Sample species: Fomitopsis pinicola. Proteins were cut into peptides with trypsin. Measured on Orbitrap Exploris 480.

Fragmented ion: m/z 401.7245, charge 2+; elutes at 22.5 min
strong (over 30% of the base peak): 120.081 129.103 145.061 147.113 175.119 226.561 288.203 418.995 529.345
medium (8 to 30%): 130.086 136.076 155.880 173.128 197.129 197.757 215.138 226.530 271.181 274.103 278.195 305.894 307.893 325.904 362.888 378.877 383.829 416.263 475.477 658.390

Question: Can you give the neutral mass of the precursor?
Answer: The m/z less the proton mass (1.00728), all multiplied by 2, is 801.434 Da.

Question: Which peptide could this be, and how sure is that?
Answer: SGELQIR
Est. probability: 99%

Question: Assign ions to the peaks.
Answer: 145.061 (b2+) | 175.119 (y1+) | 274.103 (b3+) | 288.203 (y2+) | 416.263 (y3+) | 529.345 (y4+) | 658.390 (y5+)

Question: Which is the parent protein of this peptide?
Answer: ARM repeat-containing protein (DAEQUDRAFT_814028, A0A165MLP2, Daedalea quercina), residues 23 to 29; the same sequence is also encoded elsewhere (other genes: 1).

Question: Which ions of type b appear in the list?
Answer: b2 and b3.

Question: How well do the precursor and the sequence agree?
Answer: Expected m/z 401.7245; deviation 0.0 ppm.

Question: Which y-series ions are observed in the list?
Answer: y1, y2, y3, y4 and y5.